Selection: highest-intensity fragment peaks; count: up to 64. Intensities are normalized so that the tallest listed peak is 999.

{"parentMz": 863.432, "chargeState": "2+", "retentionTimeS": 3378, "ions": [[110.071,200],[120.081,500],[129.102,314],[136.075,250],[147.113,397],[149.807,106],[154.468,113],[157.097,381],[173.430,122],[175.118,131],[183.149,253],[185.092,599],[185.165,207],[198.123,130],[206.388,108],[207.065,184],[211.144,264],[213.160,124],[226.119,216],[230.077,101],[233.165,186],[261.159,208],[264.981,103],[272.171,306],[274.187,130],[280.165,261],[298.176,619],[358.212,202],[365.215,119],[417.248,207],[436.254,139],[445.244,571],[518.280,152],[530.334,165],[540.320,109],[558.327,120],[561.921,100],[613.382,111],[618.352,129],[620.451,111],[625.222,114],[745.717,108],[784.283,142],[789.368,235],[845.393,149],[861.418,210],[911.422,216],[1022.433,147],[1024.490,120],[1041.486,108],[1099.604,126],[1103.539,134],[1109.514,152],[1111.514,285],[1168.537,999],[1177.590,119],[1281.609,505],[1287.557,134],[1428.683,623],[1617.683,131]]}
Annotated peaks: 147.11 -> y1 +K | 518.28 -> y4 +EEI | 861.42 -> y7 +DDI | 1024.49 -> y8 +Y | 1111.51 -> y9 +S | 1168.54 -> y10 +G | 1281.61 -> y11 +L | 1428.68 -> y12 +F | 185.09 -> b2 +SP | 298.18 -> b3 +I | 445.24 -> b4 +F | 558.33 -> b5 +L | 129.10 -> y1-H2O | 280.17 -> b3-H2O | 540.32 -> b5-H2O | 157.10 -> a2 | 417.25 -> a4 | 530.33 -> a5 | 183.15 -> internal PI-CO | 211.14 -> internal PI | 233.17 -> internal IF-CO | 261.16 -> internal IF | 358.21 -> internal PIF | 120.08 -> imm(F) | 136.08 -> imm(Y)
Peptide matches: {"SPIFLGSYDDIEEIK": "strong", "SPIFLGSYEDVEEIK": "very weak"}
Modifications: none
Calculated mass: 1724.8509 Da
Intensity explained: 63%
Bond coverage: 9 of 14
Order taken from the database: S1-P2, D9-I11, E12-I14

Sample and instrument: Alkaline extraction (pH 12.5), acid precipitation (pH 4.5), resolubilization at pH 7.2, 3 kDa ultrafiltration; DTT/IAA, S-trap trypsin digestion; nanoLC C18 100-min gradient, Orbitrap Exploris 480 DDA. The sample: organism: Brassica napus; material: rapeseed protein isolate; extract: alkaline extraction, acid precipitation, soluble at pH 7.2, ultrafiltration 3 kDa. Proteins were cut into peptides with trypsin. Fragmentation: HCD; instrument: Orbitrap Exploris 480.